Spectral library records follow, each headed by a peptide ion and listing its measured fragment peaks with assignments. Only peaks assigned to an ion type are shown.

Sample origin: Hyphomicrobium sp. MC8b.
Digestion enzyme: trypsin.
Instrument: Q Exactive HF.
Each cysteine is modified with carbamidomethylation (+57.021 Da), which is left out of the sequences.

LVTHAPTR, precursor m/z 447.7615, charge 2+
pic 70.066 / 31 <P immonium>
pic 72.081 / 55 <V immonium>
pic 74.061 / 19 <T immonium>
pic 86.097 / 99 <L/I immonium>
pic 110.072 / 46 <H immonium>
pic 112.087 / 9 <R-NH3 immonium>
pic 158.092 / 15 <y1-NH3+>
pic 175.119 / 55 <y1+>
pic 181.108 / 6 <internal HA-CO>
pic 185.165 / 81 <a2+>
pic 201.123 / 6 <internal VT>
pic 209.104 / 20 <internal HA>
pic 211.120 / 8 <internal TH-CO>
pic 213.160 / 26 <b2+>
pic 239.114 / 40 <internal TH>
pic 291.162 / 86 <y5++>
pic 310.151 / 23 <internal THA>
pic 341.687 / 27 <y6++>
pic 356.194 / 21 <y3-NH3+>
pic 373.219 / 61 <y3+>
pic 427.229 / 7 <y4-NH3+>
pic 444.256 / 100 <y4+>
pic 581.317 / 32 <y5+>
pic 682.363 / 55 <y6+>
Confidence: good, 95%

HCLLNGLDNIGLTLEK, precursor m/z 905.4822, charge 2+
pic 129.102 / 60 <y1-H2O+>
pic 130.086 / 20 <y1-NH3+>
pic 147.113 / 30 <y1+>
pic 187.145 / 10 <internal LT-CO>
pic 199.180 / 22 <internal LL-CO>
pic 215.139 / 20 <internal LT>
pic 227.176 / 35 <internal LL>
pic 228.134 / 7 <internal LN>
pic 246.127 / 24 <internal CL-CO>
pic 254.150 / 19 <internal GLT-H2O>
pic 258.145 / 29 <y2-H2O+>
pic 272.162 / 7 <internal GLT>
pic 274.122 / 11 <internal CL>
pic 276.155 / 18 <y2+>
pic 285.154 / 6 <internal LNG>
pic 298.097 / 100 <b2+>
pic 389.240 / 21 <y3+>
pic 393.172 / 31 <b3-H2O+>
pic 411.180 / 26 <b3+>
pic 490.289 / 31 <y4+>
pic 524.266 / 19 <b4+>
pic 595.784 / 8 <b11-NH3++>
pic 660.391 / 30 <y6+>
pic 695.335 / 8 <b6+>
pic 780.417 / 6 <a7+>
pic 808.419 / 7 <b7+>
pic 887.524 / 15 <y8+>
pic 923.441 / 9 <b8+>
pic 1002.543 / 9 <y9+>
pic 1020.457 / 8 <b9-NH3+>
pic 1037.485 / 20 <b9+>
pic 1150.547 / 7 <b10+>
pic 1172.644 / 11 <y11+>
pic 1207.583 / 7 <b11+>
pic 1208.586 / 9 <b11+ isotope>
pic 1286.688 / 9 <y12+>
pic 1399.771 / 8 <y13+>
Confidence: firm, 99%

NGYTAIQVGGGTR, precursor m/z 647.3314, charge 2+
pic 136.075 / 100 <Y immonium>
pic 144.076 / 19 <a2+>
pic 158.092 / 4 <y1-NH3+>
pic 172.071 / 52 <b2+>
pic 175.118 / 20 <y1+>
pic 242.150 / 4 <internal IQ>
pic 265.117 / 6 <internal YT>
pic 307.140 / 4 <a3+>
pic 316.161 / 5 <y3-NH3+>
pic 317.125 / 4 <b3-H2O+>
pic 318.110 / 12 <b3-NH3+>
pic 322.140 / 4 <internal GYT>
pic 335.135 / 44 <b3+>
pic 390.208 / 6 <y4+>
pic 418.170 / 6 <b4-H2O+>
pic 419.157 / 4 <b4-NH3+>
pic 430.203 / 6 <y5-NH3+>
pic 447.231 / 48 <y5+>
pic 489.209 / 6 <b5-H2O+>
pic 546.297 / 36 <y6+>
pic 656.350 / 6 <y7-H2O+>
pic 657.328 / 19 <y7-NH3+>
pic 674.357 / 74 <y7+>
pic 787.441 / 59 <y8+>
pic 858.478 / 69 <y9+>
pic 959.525 / 96 <y10+>
Confidence: firm, 99%

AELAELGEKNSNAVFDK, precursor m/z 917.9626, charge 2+
pic 129.102 / 53 <y1-H2O+>
pic 130.086 / 35 <y1-NH3+>
pic 147.112 / 39 <y1+>
pic 173.092 / 32 <a2+>
pic 185.128 / 9 <internal LA>
pic 201.087 / 100 <b2+>
pic 262.139 / 56 <y2+>
pic 314.171 / 91 <b3+>
pic 385.208 / 31 <b4+>
pic 387.160 / 8 <internal NSNA>
pic 409.206 / 57 <y3+>
pic 514.252 / 26 <b5+>
pic 761.375 / 12 <y14++>
pic 894.435 / 12 <y8+>
pic 1022.520 / 15 <y9+>
pic 1208.583 / 40 <y11+>
pic 1321.659 / 28 <y12+>
Confidence: firm, 99%

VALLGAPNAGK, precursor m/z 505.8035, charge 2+
pic 70.066 / 22 <P immonium>
pic 72.081 / 38 <V immonium>
pic 84.081 / 26 <K-NH3 immonium>
pic 86.097 / 100 <L/I immonium>
pic 129.102 / 33 <y1-H2O+>
pic 130.086 / 8 <y1-NH3+>
pic 143.118 / 25 <a2+>
pic 147.113 / 11 <y1+>
pic 157.133 / 8 <internal AL-CO>
pic 171.113 / 48 <b2+>
pic 185.128 / 3 <internal AL>
pic 187.107 / 3 <y2-NH3+>
pic 199.180 / 17 <internal LL-CO>
pic 212.103 / 10 <internal PN>
pic 227.176 / 3 <internal LL>
pic 275.172 / 10 <y3+>
pic 283.140 / 11 <internal APN>
pic 284.196 / 15 <b3+>
pic 340.160 / 3 <internal GAPN>
pic 389.214 / 3 <y4+>
pic 469.239 / 6 <y5-NH3+>
pic 486.268 / 38 <y5+>
pic 557.304 / 5 <y6+>
pic 614.325 / 27 <y7+>
pic 727.409 / 12 <y8+>
pic 840.493 / 2 <y9+>
Confidence: firm, 99%